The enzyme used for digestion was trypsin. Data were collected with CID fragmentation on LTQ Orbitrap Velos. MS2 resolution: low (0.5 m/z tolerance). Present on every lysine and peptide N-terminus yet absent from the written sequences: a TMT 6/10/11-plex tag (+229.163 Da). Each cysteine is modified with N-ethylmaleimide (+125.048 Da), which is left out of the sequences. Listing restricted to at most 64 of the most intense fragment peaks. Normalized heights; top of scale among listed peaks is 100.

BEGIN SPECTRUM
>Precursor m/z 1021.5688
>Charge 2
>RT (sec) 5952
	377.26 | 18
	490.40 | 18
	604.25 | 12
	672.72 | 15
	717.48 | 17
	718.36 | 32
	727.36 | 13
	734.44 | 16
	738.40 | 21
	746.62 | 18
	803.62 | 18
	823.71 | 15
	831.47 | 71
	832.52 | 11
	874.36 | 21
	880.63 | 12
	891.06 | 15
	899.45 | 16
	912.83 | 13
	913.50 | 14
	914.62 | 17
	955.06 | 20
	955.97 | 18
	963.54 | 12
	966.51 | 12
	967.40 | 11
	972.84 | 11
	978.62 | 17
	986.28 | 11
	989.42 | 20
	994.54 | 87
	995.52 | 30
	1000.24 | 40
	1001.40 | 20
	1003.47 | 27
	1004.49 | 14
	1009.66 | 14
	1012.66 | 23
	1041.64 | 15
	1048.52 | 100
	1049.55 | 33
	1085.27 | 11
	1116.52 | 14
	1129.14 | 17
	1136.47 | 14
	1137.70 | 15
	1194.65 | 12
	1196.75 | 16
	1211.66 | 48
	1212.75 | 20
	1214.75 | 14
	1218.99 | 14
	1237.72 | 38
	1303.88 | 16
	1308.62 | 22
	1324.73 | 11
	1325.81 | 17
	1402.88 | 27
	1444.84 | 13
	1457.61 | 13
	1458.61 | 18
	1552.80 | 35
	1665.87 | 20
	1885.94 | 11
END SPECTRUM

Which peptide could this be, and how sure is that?
- FICIYPAYLNNK, near certain

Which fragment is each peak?
- y3, 604.25
- y4, 717.48
- y5, 880.63
- y7, 1048.52
- y8, 1211.66
- y9, 1324.73
- y10, 1552.80
- y11, 1665.87
- b1, 377.26
- b3, 718.36
- b4, 831.47
- b5, 994.54
- b8, 1325.81
- y8-NH3, 1194.65
- a5, 966.51
- y2 or b2, 490.40
- p-H2O++, 1012.66
- b4 M+1, 832.52
- b5 M+1, 995.52
- y7 M+1, 1049.55
- y8 M+1, 1212.75

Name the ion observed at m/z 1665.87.
At m/z 1665.87: y11, corresponding to the last 11 residues (ICIYPAYLNNK), charge 1+.

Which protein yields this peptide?
Signal recognition particle 19 kDa protein (Srp19, Q9D104), residues 15 to 26.

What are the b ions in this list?
b1, b3, b4, b5 and b8.